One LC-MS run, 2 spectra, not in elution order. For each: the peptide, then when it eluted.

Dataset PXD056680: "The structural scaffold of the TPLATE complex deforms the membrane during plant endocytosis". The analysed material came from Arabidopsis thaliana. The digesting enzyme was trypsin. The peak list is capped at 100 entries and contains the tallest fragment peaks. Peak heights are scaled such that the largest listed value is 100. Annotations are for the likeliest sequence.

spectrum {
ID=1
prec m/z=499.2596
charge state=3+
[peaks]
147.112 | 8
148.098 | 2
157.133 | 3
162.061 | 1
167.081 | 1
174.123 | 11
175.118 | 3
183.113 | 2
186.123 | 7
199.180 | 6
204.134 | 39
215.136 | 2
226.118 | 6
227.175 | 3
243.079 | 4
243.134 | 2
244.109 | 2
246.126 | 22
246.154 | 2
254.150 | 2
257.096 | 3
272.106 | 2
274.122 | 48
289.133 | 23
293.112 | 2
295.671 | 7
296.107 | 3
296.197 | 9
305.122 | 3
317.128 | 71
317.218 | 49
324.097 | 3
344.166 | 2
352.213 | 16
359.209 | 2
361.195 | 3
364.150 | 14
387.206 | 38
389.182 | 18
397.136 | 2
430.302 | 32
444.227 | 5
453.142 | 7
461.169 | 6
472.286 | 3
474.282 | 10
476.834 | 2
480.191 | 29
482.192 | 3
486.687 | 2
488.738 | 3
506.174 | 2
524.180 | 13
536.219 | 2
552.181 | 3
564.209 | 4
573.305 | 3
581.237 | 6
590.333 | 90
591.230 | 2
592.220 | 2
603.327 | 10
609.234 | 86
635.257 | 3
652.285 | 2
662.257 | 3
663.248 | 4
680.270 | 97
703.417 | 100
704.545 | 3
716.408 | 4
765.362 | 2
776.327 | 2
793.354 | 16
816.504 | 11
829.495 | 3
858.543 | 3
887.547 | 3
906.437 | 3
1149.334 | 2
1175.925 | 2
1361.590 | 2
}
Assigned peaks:
m/z 147.112: y1
m/z 204.134: y2
m/z 317.218: y3
m/z 430.302: y4
m/z 590.333: y5
m/z 295.671: y5++
m/z 703.417: y6
m/z 352.213: y6++
m/z 816.504: y7
m/z 317.128: b2
m/z 480.191: b3
m/z 609.234: b4
m/z 680.270: b5
m/z 793.354: b6
m/z 906.437: b7
m/z 186.123: y2-H2O
m/z 573.305: y5-NH3
m/z 662.257: b5-H2O
m/z 289.133: a2
m/z 581.237: a4
m/z 765.362: a6
m/z 199.180: int IL-CO
m/z 227.175: int IL
m/z 246.126: int LC(+57.02)-CO
m/z 274.122: int LC(+57.02)
m/z 293.112: int YE
m/z 364.150: int YEA
m/z 387.206: int ILC(+57.02)
m/z 444.227: int C(+57.02)ILG
m/z 453.142: int C(+57.02)YE
m/z 524.180: int C(+57.02)YEA
Best match: (+57.02)-VC(+57.02)YEAILC(+57.02)ILGK, probability 90%
Eluted at 140.1 min

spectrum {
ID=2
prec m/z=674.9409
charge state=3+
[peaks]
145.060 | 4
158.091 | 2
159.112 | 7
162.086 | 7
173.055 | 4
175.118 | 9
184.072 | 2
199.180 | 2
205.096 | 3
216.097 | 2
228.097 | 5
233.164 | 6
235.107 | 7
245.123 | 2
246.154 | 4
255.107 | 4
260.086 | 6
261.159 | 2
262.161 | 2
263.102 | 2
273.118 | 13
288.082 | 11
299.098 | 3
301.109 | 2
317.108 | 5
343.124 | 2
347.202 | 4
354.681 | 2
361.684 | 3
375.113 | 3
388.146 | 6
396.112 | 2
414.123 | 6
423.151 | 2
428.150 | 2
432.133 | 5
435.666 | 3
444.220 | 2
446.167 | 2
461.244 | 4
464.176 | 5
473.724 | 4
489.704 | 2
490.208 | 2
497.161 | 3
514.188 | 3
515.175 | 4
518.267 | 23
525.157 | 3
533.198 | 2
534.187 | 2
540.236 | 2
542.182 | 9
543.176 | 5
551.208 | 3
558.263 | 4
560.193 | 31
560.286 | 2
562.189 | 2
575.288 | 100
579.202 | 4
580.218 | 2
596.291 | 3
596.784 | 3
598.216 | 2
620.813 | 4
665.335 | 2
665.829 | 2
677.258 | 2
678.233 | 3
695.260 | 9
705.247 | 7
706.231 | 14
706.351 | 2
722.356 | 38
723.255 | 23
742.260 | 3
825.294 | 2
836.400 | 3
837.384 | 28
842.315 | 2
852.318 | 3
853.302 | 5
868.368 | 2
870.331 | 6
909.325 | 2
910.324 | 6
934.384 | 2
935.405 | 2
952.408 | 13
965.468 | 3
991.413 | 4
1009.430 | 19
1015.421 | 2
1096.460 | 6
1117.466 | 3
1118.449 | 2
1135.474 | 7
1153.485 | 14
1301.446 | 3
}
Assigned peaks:
m/z 175.118: y1
m/z 246.154: y2
m/z 347.202: y3
m/z 461.244: y4
m/z 518.267: y5
m/z 575.288: y6
m/z 722.356: y7
m/z 361.684: y7++
m/z 837.384: y8
m/z 952.408: y9
m/z 1009.430: y10
m/z 1096.460: y11
m/z 1153.485: y12
m/z 145.060: b1
m/z 273.118: b2
m/z 388.146: b3
m/z 560.193: b5
m/z 723.255: b6
m/z 870.331: b7
m/z 1301.446: b12
m/z 158.091: y1-NH3
m/z 444.220: y4-NH3
m/z 558.263: y6-NH3
m/z 991.413: y10-H2O
m/z 1135.474: y12-H2O
m/z 255.107: b2-H2O
m/z 542.182: b5-H2O
m/z 705.247: b6-H2O
m/z 706.231: b6-NH3
m/z 852.318: b7-H2O
m/z 853.302: b7-NH3
m/z 910.324: b8-NH3
m/z 245.123: a2
m/z 695.260: a6
m/z 173.055: int DG
m/z 205.096: int FG
m/z 216.097: int NT
m/z 235.107: int DF-CO
m/z 260.086: int SGD
m/z 263.102: int DF
m/z 288.082: int DGD
m/z 317.108: int GSGD
m/z 375.113: int SGDD
Best match: (+57.02)-SQDGDYFGSGDDFGGNTAR, probability 85%
Eluted at 42.5 min